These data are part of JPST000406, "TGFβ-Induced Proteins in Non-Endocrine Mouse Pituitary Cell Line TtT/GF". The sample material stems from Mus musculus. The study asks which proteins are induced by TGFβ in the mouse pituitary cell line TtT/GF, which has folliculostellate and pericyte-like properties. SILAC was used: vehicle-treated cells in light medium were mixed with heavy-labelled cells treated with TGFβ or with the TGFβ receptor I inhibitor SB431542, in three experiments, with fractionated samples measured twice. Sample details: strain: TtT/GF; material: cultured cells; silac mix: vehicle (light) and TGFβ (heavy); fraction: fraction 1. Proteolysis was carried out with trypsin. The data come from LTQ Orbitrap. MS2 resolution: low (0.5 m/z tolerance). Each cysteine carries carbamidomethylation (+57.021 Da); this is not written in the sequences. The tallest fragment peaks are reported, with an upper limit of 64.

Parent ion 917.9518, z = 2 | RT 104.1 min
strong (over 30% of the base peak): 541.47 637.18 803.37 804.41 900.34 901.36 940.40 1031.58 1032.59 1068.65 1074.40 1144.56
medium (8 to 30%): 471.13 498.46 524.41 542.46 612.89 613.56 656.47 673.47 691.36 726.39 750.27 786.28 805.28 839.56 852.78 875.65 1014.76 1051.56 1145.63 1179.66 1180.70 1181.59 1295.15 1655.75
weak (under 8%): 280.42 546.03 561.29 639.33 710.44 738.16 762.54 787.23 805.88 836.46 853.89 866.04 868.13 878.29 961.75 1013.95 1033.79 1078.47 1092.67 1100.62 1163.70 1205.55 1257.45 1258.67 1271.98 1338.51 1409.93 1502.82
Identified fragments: 280.42: y2+, 541.47: y4+, 656.47: y5+, 803.37: y6+, 1031.58: y8+, 1144.56: y9+, 691.36: b6+, 1179.66: b10+, 524.41: y4-NH3+, 639.33: y5-NH3+, 561.29: b5-NH3+, 673.47: b6-H2O+, 542.46: y4+ isotope, 1145.63: y9+ isotope, 1180.70: b10+ isotope
Interpretation: FADDELIIDFDNFVR[Label:13C(6)]
How sure: 0.99
Modified residues: a heavy SILAC label on R15
Formula: C78[13C]6H121N19O27
Theoretical neutral mass: 1833.8881 Da
Intensity explained: 37%
Cleavages seen: 6 of 14
Source protein: Calpain-2 catalytic subunit (Capn2, O08529)
Residues: 650-664
Neutral mass: 1833.889 Da
Residues the ladder does not order: F1-L6, I8-D9, N12-F13, V14-R15